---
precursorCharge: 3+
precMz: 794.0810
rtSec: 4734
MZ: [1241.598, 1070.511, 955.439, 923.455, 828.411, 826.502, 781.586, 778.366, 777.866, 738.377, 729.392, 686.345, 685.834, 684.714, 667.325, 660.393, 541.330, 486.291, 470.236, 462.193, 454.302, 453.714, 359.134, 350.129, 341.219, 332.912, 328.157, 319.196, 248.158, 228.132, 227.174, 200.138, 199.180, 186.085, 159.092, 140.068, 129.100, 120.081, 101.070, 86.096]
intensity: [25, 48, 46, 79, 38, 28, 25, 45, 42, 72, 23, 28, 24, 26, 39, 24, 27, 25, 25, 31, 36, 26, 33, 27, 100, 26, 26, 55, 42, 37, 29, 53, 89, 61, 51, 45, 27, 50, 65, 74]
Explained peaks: 248.158 y2+; 319.196 y3+; 738.377 y7+; 923.455 y9+; 1070.511 y10+; 1241.598 y12+; 777.866 y15++; 227.174 b2+; 341.219 b3+; 454.302 b4+; 541.330 b5+; 826.502 b8+; 129.100 y1-H2O+; 453.714 y9-NH3++; 199.180 a2+; 186.085 internal GQ; 200.138 internal IN-CO; 228.132 internal IN; 86.096 imm L/I; 101.070 imm Q; 120.081 imm F; 778.366 y15++ isotope
Peptide: LINISSVVGQQGNFGQANYAATK [very strong, 99%]
Modifications: none | Monoisotopic mass: 2379.2183 Da | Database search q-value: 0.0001 | Residues the ladder does not order: S6-V8, G9-Q11, G12-N13, G15-Q16, A17-A20, T22-K23

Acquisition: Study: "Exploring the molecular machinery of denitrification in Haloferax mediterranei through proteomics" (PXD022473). Sample origin: Haloferax mediterranei ATCC 33500. The sample: strain: R-4 (ATCC 33500); material: membrane fraction (detergent micelles); genotype: wild type; treatment: anaerobic with 50 mM nitrate (denitrifying); time: 6 days anaerobic incubation; medium: 20% salt water with 0.5% yeast extract; extract: Triton X-100 solubilised membrane proteins; method: reversed-phase peptide LC, positive ESI QTOF, Auto MS/MS. Protease: trypsin. The experiment used CID for fragmentation.